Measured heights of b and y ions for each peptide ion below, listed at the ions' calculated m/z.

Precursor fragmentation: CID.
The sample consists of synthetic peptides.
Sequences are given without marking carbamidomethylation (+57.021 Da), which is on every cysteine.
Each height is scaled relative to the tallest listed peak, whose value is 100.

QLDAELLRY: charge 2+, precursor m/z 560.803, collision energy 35
182.08 19 y1
242.15 13 b2
282.68 1 y4^2+
338.18 100 y2
347.20 1 y5^2+
357.18 7 b3
382.72 1 y6^2+
428.21 4 b4
440.23 8 y7^2+
451.27 90 y3
470.27 96 b8^2+
496.77 1 y8^2+
564.35 6 y4
670.34 10 b6
693.39 71 y5
764.43 22 y6
783.42 15 b7
879.46 56 y7
939.53 12 b8
992.54 2 y8

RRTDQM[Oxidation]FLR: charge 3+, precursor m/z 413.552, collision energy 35
157.11 2 b2^2+
175.12 11 y1
207.63 2 b3^2+
218.14 1 y3^2+
265.15 100 b4^2+
288.20 4 y2
291.66 1 y4^2+
329.17 9 b5^2+
355.69 2 y5^2+
402.69 19 b6^2+
413.20 1 y6^2+
414.26 1 b3
435.27 6 y3
463.72 1 y7^2+
476.23 5 b7^2+
529.28 3 b4
532.77 8 b8^2+
582.31 3 y4
657.34 1 b5
710.37 13 y5
804.38 1 b6
825.39 1 y6
926.44 1 y7

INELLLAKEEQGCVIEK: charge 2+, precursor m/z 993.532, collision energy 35
276.16 2 y2
357.18 12 b3
389.24 17 y3
470.26 18 b4
488.31 5 y4
512.81 2 b9^2+
577.33 4 b10^2+
583.34 14 b5
641.36 2 b11^2+
648.34 18 y5
696.43 11 b6
702.36 17 y12^2+
705.36 28 y6
749.88 6 b13^2+
758.91 5 y13^2+
767.47 16 b7
799.42 7 b14^2+
815.45 45 y14^2+
833.42 22 y7
879.97 12 y15^2+
895.56 12 b8
920.48 20 b16^2+
936.99 19 y16^2+
962.46 100 y8
1024.60 16 b9
1091.50 60 y9
1153.65 13 b10
1219.60 60 y10
1281.70 17 b11
1290.64 57 y11
1338.73 12 b12
1403.72 43 y12
1498.76 7 b13
1516.80 11 y13
1597.83 13 b14
1629.89 1 y14
1710.91 12 b15
1839.95 4 b16

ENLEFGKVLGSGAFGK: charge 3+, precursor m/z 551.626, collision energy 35
176.10 1 y3^2+
204.13 1 y2
240.13 1 y5^2+
244.09 2 b2
283.65 2 y6^2+
312.16 4 y7^2+
351.20 3 y3
357.18 2 b3
368.70 11 y8^2+
409.71 1 b7^2+
418.24 2 y9^2+
422.24 3 y4
459.24 4 b8^2+
479.26 16 y5
482.28 2 y10^2+
486.22 3 b4
510.80 26 y11^2+
515.78 16 b9^2+
544.29 1 b10^2+
566.29 17 y6
584.33 33 y12^2+
587.81 2 b11^2+
616.32 3 b12^2+
623.31 100 y7
633.29 2 b5
648.85 34 y13^2+
651.84 1 b13^2+
690.31 2 b6
705.39 22 y14^2+
725.37 1 b14^2+
736.40 17 y8
753.88 1 b15^2+
762.41 1 y15^2+
818.40 2 b7
835.47 1 y9
917.47 5 b8
963.56 1 y10
1020.58 1 y11
1030.56 1 b9
1087.58 1 b10